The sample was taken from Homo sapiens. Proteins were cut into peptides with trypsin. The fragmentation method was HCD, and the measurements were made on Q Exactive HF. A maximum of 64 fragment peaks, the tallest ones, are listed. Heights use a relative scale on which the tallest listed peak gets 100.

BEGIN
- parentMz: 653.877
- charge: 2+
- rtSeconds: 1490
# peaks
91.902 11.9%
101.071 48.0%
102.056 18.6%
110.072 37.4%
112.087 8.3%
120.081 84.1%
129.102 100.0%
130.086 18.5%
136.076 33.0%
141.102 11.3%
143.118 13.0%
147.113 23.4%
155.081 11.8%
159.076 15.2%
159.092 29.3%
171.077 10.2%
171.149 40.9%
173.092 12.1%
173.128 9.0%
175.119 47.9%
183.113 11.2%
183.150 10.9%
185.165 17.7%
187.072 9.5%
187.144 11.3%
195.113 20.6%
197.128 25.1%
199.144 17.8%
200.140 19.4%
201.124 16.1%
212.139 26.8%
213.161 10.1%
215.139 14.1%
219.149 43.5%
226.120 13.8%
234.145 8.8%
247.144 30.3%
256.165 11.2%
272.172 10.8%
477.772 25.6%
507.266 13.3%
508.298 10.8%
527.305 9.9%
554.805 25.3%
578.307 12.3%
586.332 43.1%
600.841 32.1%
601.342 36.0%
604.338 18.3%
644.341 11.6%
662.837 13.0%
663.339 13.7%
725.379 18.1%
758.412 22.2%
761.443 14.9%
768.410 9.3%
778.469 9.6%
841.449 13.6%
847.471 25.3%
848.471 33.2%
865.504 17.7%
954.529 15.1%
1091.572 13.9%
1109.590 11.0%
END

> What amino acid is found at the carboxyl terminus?
R (arginine).

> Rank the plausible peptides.
VVGWSGPVPRPR
Assignment confidence: 99%

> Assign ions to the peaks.
y1 at 175.119 | a2 at 171.149 | y8-NH3 at 848.471 | immonium W at 159.092 | y10++ at 554.805 | y11++ at 604.338 | b2 at 199.144 | y8 at 865.504 | y7-NH3 at 761.443 | y10-NH3 at 1091.572 | b3 at 256.165 | y4-NH3 at 508.298 | y2 at 272.172 | y7 at 778.469 | immonium R-NH3 at 112.087

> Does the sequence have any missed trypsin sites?
Missed sites: 0.

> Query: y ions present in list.
y1, y2, y7, y8, y10 and y11.